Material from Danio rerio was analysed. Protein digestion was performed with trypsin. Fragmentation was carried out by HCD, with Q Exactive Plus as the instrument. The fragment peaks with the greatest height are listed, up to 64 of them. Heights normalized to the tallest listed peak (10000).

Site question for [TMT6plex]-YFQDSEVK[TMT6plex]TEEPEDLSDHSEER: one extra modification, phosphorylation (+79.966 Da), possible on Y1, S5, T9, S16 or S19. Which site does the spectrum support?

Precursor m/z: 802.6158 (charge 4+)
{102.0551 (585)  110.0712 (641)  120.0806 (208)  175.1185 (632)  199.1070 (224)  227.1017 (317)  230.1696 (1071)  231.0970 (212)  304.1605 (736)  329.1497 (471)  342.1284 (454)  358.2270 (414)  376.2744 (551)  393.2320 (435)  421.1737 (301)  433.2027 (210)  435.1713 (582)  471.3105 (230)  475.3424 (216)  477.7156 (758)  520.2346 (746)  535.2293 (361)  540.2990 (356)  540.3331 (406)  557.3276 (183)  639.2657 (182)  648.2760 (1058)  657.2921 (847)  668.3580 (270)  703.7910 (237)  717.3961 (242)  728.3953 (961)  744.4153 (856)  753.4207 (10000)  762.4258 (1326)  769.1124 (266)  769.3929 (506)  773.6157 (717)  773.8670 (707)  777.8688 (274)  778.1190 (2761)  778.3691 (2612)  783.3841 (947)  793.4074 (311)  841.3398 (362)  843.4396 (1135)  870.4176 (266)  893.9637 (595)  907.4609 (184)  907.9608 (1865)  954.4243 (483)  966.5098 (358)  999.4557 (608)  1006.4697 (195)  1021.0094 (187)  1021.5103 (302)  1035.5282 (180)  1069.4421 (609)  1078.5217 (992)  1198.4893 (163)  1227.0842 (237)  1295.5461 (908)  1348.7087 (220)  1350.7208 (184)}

The observation of y5++ at 329.1497, y4 at 520.2346 and y5 at 657.2921 is consistent with S16 and inconsistent with S19. b10++ at 843.4396, b11++ at 907.9608 and b14++ at 1078.5217 can be matched with the modification on S16, but not with it on T9. b10++ at 843.4396, b11++ at 907.9608 and b14++ at 1078.5217 will fit S16 but will not fit S5. S16 bears the modification, and the peptide is [TMT6plex]-YFQDSEVK[TMT6plex]TEEPEDLS[Phospho]DHSEER.

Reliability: 99%
Identified fragments: 102.0551 = Imm-E, 110.0712 = Imm-H, 120.0806 = Imm-F, 175.1185 = y1, 199.1070 = int(EP-CO), 227.1017 = int(EP), 230.1696 = cleaved tag, 231.0970 = int(TE), 304.1605 = y2, 329.1497 = y5++, 342.1284 = int(PED), 393.2320 = b1, 421.1737 = y7-H3PO4++, 433.2027 = y3, 477.7156 = y8-H3PO4++, 520.2346 = y4, 535.2293 = y9-H3PO4++, 540.2990 = b2, 648.2760 = y11-H3PO4++, 657.2921 = y5, 668.3580 = b3, 717.3961 = int(K[TMT6plex]TEE), 728.3953 = b8++, 778.1190 = precursor-H3PO4++++, 778.3691 = precursor-H3PO4++++ 13C, 783.3841 = b4, 841.3398 = y7-H3PO4, 843.4396 = b10++, 870.4176 = b5, 907.9608 = b11++, 954.4243 = y8-H3PO4, 999.4557 = b6, 1006.4697 = y15-H3PO4++, 1021.0094 = b13++, 1021.5103 = b13++ 13C, 1069.4421 = y9-H3PO4, 1078.5217 = b14++, 1198.4893 = y10-H3PO4, 1227.0842 = b17-H3PO4++, 1295.5461 = y11-H3PO4